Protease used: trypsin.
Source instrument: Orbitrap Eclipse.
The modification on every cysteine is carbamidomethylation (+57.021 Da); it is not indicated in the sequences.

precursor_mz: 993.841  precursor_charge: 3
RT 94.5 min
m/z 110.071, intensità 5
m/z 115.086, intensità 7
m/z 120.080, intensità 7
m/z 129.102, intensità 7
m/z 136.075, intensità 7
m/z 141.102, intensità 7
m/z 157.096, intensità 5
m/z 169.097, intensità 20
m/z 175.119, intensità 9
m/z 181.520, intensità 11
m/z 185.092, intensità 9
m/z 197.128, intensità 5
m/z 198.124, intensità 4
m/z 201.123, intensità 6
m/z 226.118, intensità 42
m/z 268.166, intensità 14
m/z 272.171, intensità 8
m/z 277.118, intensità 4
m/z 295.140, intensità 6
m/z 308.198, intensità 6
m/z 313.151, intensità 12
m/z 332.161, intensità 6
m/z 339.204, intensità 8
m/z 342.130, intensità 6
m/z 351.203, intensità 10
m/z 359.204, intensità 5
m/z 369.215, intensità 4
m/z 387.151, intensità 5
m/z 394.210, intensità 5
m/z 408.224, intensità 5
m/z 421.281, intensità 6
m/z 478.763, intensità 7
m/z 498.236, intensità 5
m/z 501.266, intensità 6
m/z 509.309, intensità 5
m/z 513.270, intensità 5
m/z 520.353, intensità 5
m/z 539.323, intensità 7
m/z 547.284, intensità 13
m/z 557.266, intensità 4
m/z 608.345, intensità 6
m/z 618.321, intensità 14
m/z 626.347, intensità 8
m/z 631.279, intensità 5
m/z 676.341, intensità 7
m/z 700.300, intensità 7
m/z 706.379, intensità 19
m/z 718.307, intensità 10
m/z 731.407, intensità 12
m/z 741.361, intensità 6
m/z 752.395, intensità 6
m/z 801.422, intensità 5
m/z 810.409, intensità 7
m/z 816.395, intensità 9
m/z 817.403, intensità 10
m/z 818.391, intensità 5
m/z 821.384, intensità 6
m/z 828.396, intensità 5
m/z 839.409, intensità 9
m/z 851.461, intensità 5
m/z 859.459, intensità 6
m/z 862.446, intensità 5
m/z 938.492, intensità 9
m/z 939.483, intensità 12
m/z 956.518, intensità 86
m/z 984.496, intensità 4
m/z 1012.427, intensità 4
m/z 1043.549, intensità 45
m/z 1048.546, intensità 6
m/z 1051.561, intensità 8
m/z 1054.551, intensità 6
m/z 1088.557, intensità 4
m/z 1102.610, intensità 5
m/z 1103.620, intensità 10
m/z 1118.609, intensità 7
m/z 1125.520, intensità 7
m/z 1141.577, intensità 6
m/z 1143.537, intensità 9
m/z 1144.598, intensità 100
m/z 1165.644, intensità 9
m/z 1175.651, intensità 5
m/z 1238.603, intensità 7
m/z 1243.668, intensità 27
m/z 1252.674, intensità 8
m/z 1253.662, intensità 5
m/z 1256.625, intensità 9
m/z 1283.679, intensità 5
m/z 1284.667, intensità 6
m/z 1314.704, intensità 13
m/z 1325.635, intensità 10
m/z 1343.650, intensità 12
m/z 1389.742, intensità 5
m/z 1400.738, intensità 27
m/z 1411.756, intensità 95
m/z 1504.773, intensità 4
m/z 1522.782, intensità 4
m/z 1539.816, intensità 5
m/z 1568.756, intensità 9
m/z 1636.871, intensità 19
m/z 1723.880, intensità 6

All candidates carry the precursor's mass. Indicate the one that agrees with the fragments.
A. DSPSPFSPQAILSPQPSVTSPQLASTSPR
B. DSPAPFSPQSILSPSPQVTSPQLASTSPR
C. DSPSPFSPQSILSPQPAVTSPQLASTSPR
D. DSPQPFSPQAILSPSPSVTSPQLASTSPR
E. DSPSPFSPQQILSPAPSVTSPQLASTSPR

Option C. Totals of matched b and y ions: 15 for A, 12 for B, 25 for C, 12 for D and 15 for E.

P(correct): 99%
Annotation: 175.119 y1; 272.171 y2; 359.204 y3; 547.284 y5; 618.321 y6; 731.407 y7; 859.459 y8; 956.518 y9; 478.763 y9 2+; 1043.549 y10; 1144.598 y11; 1243.668 y12; 1314.704 y13; 1411.756 y14; 706.379 y14 2+; 1539.816 y15; 1636.871 y16; 862.446 y17 2+; 387.151 b4; 631.279 b6; 718.307 b7; 1143.537 b11; 1256.625 b12; 1343.650 b13; 1568.756 b15; 939.483 y9-NH3; 513.270 y10-H2O 2+; 1522.782 y15-NH3; 700.300 b7-H2O; 1125.520 b11-H2O; 1238.603 b12-H2O; 1325.635 b13-H2O; 141.102 int(PA-CO); 157.096 int(SP-CO); 169.097 int(PA); 185.092 int(SP); 198.124 int(PQ-CO); 201.123 int(SI); 226.118 int(PQ); 268.166 int(PAV); 295.140 int(SPQ-H2O); 313.151 int(SPQ); 332.161 int(SPF); 339.204 int(PQL); 369.215 int(PAVT); 394.210 int(PQPA); 539.323 int(PQSIL); 120.080 imm F